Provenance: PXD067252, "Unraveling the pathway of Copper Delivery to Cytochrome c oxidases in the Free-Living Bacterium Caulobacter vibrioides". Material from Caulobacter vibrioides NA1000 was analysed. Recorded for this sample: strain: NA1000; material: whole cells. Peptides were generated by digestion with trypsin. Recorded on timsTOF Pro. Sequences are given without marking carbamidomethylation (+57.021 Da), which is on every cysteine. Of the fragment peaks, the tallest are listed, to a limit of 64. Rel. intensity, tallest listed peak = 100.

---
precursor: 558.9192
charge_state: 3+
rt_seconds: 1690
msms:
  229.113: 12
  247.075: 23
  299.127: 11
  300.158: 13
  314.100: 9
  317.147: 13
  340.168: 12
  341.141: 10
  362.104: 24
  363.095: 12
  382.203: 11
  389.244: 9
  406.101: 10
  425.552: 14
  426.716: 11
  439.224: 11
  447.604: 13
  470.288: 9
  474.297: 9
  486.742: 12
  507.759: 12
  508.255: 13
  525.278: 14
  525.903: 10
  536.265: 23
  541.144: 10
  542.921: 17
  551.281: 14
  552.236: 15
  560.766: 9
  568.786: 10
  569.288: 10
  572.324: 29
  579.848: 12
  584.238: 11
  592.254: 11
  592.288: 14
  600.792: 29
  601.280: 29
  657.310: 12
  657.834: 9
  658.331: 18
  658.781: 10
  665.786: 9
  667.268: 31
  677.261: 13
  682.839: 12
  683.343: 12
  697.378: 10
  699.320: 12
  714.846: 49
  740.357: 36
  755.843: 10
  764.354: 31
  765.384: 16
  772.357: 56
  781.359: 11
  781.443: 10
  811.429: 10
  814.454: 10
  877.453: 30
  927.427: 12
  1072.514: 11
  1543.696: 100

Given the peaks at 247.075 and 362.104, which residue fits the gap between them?
A difference of 115.029 is observed; it matches aspartate (D), residue mass 115.027.

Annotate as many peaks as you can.
y7 (764.35), y8 +L (877.45), y8 2+ (439.22), y9 2+ +H (507.76), y10 2+ +G (536.27), y11 2+ +E (600.79), y13 2+ +DI (714.85), y14 +D (1543.70), y14 2+ (772.36), b2 +MD (247.08), b3 +D (362.10), y11-CH4SO 2+ (568.79), y14-CH4SO 2+ (740.36), int IEG (300.16), y11-CH4SO 2+ iso1 (569.29)

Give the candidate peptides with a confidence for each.
* MDDIEGHLEM[Oxidation]AGVNK [high, 99%]

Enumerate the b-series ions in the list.
b2 and b3.

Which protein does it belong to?
DNA-directed RNA polymerase subunit beta (rpoB, B8GZW7), residues 1206 to 1220.

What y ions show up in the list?
y7, y8, y9, y10, y11, y13 and y14.